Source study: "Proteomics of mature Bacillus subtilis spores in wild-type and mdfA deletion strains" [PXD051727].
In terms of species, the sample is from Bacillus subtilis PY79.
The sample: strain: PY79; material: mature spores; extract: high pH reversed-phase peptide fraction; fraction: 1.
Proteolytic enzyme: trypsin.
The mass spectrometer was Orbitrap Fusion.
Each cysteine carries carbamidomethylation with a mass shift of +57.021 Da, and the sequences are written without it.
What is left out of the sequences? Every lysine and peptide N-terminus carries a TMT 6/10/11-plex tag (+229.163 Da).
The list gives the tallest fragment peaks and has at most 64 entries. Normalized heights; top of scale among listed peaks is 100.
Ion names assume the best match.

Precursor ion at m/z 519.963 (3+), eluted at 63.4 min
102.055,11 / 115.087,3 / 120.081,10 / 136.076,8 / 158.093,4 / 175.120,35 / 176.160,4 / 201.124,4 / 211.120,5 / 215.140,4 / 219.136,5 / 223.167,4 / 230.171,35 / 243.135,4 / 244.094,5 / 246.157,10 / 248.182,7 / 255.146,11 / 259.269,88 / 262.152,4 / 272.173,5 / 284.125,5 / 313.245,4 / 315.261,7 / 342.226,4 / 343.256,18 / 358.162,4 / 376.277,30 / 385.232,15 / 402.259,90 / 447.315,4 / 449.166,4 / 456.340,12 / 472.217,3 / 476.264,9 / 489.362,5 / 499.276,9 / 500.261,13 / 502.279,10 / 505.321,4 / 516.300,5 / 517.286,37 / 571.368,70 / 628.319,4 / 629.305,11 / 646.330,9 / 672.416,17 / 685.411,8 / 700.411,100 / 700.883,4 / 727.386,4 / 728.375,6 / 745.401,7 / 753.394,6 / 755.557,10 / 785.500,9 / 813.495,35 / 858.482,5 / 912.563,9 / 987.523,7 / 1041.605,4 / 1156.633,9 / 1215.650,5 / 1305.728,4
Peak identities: 175.120 (y1 +R), 402.259 (y3 +AR), 517.286 (y4 +N[+0.9840]), 646.330 (y5 +E), 745.401 (y6 +V), 858.482 (y7 +I), 987.523 (y8 +E), 343.256 (b1 +L), 456.340 (b2 +L), 571.368 (b3 +N[+0.9840]), 700.411 (b4 +E), 813.495 (b5 +I), 912.563 (b6 +V), 1041.605 (b7 +E), 1156.633 (b8 +N[+0.9840]), 158.093 (y1-NH3), 385.232 (y3-NH3), 499.276 (y4-H2O), 500.261 (y4-NH3), 628.319 (y5-H2O), 629.305 (y5-NH3), 727.386 (y6-H2O), 728.375 (y6-NH3), 315.261 (a1), 672.416 (a4), 785.500 (a5), 215.140 (int EI-CO), 243.135 (int EI), 358.162 (int LN[+0.9840]E), 472.217 (int EN[+0.9840]AR), 102.055 (imm(E)), 230.171 (intact tag)
Best candidate: LLN[+0.9840]EIVEN[+0.9840]ARR
Conf.: 0.99
Mods: deamidation on N3 and deamidation on N8
Elemental formula: C64[13C]4H117N18[15N]O22
Order not fixed by the main ion series: A9-R10